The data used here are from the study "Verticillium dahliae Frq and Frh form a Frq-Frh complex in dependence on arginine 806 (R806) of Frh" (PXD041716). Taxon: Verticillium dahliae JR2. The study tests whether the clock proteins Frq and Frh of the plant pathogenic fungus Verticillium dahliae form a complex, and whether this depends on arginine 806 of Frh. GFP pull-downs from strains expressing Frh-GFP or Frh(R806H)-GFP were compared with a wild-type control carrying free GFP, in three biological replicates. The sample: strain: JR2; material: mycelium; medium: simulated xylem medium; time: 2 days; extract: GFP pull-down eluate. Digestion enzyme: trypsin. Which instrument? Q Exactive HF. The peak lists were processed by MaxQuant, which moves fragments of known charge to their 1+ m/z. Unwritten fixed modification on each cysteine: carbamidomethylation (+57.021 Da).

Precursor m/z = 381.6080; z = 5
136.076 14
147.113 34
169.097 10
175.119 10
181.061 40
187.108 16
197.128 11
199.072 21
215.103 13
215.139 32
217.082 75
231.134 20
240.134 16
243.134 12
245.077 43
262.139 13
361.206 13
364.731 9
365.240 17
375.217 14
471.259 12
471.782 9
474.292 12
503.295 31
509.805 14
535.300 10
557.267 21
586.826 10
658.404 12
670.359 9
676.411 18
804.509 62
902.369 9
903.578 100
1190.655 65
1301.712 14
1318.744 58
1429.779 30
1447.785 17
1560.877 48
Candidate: VDELEKGDDVKRPYIK (prob. 99%)
Monoisotopic mass: 1903.0051 Da
Error: -0.8 ppm
Matched intensity: 68%
Cleavages seen: 10 of 15
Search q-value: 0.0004
Fragment assignments:
136.076 14 imm. Y
147.113 34 y1
169.097 10 none
175.119 10 none
181.061 40 none
187.108 16 a2
197.128 11 none
199.072 21 none
215.103 13 b2
215.139 32 EL-CO internal
217.082 75 DE-CO internal
231.134 20 none
240.134 16 none
243.134 12 EL internal
245.077 43 DE internal
262.139 13 none
361.206 13 none
364.731 9 none
365.240 17 none
375.217 14 none
471.259 12 none
471.782 9 none
474.292 12 none
503.295 31 none
509.805 14 y8²⁺
535.300 10 none
557.267 21 none
586.826 10 y10-H2O²⁺
658.404 12 none
670.359 9 none
676.411 18 y5
804.509 62 y6
902.369 9 none
903.578 100 y7
1190.655 65 y10
1301.712 14 y11-NH3
1318.744 58 y11
1429.779 30 y12-H2O
1447.785 17 y12
1560.877 48 y13